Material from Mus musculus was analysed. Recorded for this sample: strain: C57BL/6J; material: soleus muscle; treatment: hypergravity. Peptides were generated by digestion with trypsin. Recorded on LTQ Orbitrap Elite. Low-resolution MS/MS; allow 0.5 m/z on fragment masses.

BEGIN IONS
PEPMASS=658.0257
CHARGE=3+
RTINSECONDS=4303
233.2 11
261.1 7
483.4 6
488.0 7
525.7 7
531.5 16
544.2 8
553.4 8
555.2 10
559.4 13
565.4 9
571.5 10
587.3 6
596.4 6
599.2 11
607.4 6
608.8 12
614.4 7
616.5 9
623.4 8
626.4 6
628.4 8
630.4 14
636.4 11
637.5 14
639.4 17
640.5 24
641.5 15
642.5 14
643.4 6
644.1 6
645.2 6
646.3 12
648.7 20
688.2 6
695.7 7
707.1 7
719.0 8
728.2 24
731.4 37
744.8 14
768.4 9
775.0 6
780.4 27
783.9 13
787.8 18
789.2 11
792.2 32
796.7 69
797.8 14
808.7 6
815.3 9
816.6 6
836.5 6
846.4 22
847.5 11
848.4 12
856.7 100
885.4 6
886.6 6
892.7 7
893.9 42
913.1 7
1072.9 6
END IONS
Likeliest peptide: FLEQQNAALAAE(+57.02)VNRLK (less likely, 35%); alternatively FLEQQNAALAAEVNRLK(+57.02) (less likely, 20%)
The site of the modification is ambiguous.
Assigned peaks for the first candidate: a(2) (233.2), b(2) (261.1), y(10)++ or y(15)+++ (571.5), b(5) (646.3), y(13)-H2O++ (719.0), y(13)++ (728.2), y(14)++ (792.2), y(6) (815.3), y(15)++ (856.7), b(8)-NH3 (885.4), y(7) (886.6), y(16)++ (913.1)